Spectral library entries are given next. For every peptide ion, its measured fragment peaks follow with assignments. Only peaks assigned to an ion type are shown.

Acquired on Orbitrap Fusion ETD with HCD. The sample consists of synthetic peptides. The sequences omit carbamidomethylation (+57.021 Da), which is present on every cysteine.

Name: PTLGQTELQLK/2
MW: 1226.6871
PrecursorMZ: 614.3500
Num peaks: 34
101.071 67 imm. Q
102.055 46 imm. E
129.102 355 y1-H2O
130.086 60 y1-NH3
147.113 283 y1
171.113 485 a2
181.097 344 b2-H2O
187.144 136 int(TL-CO)
197.128 76 int(TL-H2O)
199.107 610 b2
215.138 71 int(TL)
231.096 46 int(TE)
260.197 180 y2
294.181 287 b3-H2O
312.190 61 b3
371.232 45 y3-NH3
388.256 58 y3
497.270 65 b5
501.343 138 y4
565.821 47 y10 2+
605.337 173 p-H2O 2+
630.386 121 y5
727.365 126 b7
731.434 348 y6
822.431 50 b8-H2O
840.441 55 b8
859.477 134 y7
899.485 51 y8-NH3
916.509 999 y8
968.499 61 b9
1029.590 925 y9
1112.633 49 y10-H2O
1113.614 47 y10-NH3
1130.640 368 y10
Posterior probability: 0.99

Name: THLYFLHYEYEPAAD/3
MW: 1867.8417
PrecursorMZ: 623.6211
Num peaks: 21
102.055 186 imm. E
110.071 561 imm. H
120.081 585 imm. F
134.044 348 y1
136.075 580 imm. Y
141.102 97 int(PA-CO)
169.097 300 int(PA)
205.081 449 y2
239.113 503 b2
240.133 85 int(PAA)
251.149 91 int(HL)
261.158 69 int(FL)
352.197 277 b3
390.162 86 int(YEP)
515.260 68 b4
602.794 461 b9 2+
684.322 502 b10 2+
748.842 999 b11 2+
775.411 108 b6
797.376 335 b12 2+
912.465 73 b7
Posterior probability: 0.99

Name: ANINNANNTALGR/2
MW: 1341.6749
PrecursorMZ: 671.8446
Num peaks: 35
169.060 105 b2-NH3
175.118 49 y1
186.087 817 b2
200.139 38 int(NI-CO)
228.134 121 int(NI)
229.093 37 int(NN)
232.140 384 y2
271.176 41 a3
282.146 27 b3-NH3
299.172 149 b3
342.177 54 int(NIN)
345.224 168 y3
396.189 104 b4-NH3
413.217 56 b4
416.260 212 y4
510.231 96 b5-NH3
514.253 33 y10-NH3 2+
517.307 181 y5
527.252 36 b5
570.793 37 y11-NH3 2+
579.302 99 y11 2+
581.273 87 b6-NH3
598.290 50 b6
631.346 207 y6
663.326 126 p-NH3 2+
728.368 56 y7-NH3
745.394 743 y7
746.386 47 y7 13C
816.431 544 y8
817.424 41 y8 13C
913.439 48 y9-NH3
930.472 635 y9
1027.496 216 y10-NH3
1044.515 999 y10
1157.603 131 y11
Posterior probability: 0.99